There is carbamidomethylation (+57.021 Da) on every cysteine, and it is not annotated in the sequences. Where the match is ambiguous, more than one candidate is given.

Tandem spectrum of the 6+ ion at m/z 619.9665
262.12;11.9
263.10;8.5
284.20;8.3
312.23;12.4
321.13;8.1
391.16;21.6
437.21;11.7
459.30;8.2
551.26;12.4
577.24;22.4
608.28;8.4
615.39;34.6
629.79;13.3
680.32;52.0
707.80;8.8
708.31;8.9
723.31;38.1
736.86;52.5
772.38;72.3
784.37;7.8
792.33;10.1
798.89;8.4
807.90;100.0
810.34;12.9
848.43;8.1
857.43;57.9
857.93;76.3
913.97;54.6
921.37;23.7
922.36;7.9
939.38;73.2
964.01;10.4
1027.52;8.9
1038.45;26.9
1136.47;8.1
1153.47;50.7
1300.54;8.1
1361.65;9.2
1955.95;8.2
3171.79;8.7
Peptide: ALDHNGDSEVDFNEFVVLVAALTCACHDRSPKK - 99%
PTMs: only the fixed ones | Molecular formula: C159H248N46O53S2 | Mass error: -0.3 ppm | Explained intensity: 93% | Order taken from the database: A1-H4, E14-V17, C24-A25, C26-D28, S30-K33
What each peak is:
* 262.12 = int. FN
* 263.10 = int. DF
* 284.20 = int. LVA
* 312.23 = int. VVL
* 391.16 = int. FNE
* 437.21 = b4
* 459.30 = y4
* 551.26 = b5
* 577.24 = b11^2
* 608.28 = b6
* 615.39 = y5
* 629.79 = y10^2
* 680.32 = y11^2
* 707.80 = b13^2
* 723.31 = b7
* 736.86 = y12^2
* 772.38 = y13^2
* 792.33 = b8-H2O
* 798.89 = y14-H2O^2
* 807.90 = y14^2
* 810.34 = b8
* 848.43 = y15-H2O^2
* 857.43 = y15^2
* 857.93 = y15^2 isotope
* 913.97 = y16^2
* 921.37 = b9-H2O
* 922.36 = b9-NH3
* 939.38 = b9
* 1027.52 = y8
* 1038.45 = b10
* 1153.47 = b11
* 1300.54 = b12

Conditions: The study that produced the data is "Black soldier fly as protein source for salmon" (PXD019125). Organism of origin: Salmo salar. The sample: material: skin mucus; time: 7 weeks of feeding. Peptides were produced with trypsin as the protease. Instrument: Q Exactive (fragmentation by HCD).